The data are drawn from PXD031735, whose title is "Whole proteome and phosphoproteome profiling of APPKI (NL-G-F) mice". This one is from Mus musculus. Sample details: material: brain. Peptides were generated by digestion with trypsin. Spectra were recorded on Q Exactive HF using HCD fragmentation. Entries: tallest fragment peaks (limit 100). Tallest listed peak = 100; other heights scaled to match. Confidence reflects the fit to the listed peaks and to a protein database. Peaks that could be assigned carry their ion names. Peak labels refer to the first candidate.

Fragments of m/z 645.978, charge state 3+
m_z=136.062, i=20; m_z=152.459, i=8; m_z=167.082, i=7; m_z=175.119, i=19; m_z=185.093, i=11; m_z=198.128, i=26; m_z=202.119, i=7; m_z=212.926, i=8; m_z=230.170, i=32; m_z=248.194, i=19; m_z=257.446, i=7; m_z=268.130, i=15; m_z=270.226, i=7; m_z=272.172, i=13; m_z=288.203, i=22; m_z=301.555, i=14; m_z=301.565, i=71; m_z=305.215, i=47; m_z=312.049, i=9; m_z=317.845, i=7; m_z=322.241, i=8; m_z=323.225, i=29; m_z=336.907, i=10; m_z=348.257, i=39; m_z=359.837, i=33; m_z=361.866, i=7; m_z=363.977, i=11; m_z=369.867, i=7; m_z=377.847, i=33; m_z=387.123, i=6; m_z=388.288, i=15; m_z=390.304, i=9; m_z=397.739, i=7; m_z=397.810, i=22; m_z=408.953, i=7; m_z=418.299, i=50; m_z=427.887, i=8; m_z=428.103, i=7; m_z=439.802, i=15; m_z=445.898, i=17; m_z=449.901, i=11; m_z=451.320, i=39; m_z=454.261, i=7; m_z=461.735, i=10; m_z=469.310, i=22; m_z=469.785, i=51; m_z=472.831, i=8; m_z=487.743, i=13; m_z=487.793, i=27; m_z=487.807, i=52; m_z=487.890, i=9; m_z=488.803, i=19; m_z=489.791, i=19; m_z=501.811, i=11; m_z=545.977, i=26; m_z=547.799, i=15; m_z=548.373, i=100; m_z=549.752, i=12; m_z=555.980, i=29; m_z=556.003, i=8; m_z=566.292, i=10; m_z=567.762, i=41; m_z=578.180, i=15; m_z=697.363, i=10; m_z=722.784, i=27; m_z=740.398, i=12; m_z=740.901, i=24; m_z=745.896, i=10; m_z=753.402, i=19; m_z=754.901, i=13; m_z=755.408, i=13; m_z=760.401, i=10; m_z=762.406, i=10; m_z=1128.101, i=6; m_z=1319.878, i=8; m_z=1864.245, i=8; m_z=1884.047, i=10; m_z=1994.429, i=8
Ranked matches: none found
Precursor neutral mass: 1934.912 Da